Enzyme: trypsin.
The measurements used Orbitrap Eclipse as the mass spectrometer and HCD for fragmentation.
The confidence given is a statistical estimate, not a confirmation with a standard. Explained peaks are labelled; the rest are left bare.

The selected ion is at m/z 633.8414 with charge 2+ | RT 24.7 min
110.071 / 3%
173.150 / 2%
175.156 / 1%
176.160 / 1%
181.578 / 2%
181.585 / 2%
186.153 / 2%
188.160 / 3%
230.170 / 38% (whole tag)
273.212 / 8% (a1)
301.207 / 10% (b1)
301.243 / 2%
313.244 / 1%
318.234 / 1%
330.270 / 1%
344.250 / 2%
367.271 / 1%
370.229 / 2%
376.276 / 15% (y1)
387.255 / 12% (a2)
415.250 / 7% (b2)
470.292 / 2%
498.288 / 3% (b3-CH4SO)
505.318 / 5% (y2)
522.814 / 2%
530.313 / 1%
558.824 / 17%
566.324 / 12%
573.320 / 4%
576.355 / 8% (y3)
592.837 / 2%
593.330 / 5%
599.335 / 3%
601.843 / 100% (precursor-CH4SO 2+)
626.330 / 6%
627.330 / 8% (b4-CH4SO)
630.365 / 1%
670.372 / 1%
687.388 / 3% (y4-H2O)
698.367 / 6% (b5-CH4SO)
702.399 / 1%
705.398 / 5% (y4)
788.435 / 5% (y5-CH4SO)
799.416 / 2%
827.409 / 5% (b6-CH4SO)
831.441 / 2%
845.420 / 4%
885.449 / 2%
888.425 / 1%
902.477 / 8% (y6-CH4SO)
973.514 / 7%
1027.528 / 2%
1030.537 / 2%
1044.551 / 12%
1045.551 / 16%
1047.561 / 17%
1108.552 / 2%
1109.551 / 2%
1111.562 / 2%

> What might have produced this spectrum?
(+229.16)-ANM(+15.99)EAEK(+229.16)
Assignment confidence: 0.99

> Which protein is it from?
Uncharacterized protein (PF3D7_0721800, Q8IBN3), residues 96 to 102.

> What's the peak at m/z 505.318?
m/z 505.318 corresponds to y2, i.e. the last 2 residues (EK), charge 1+.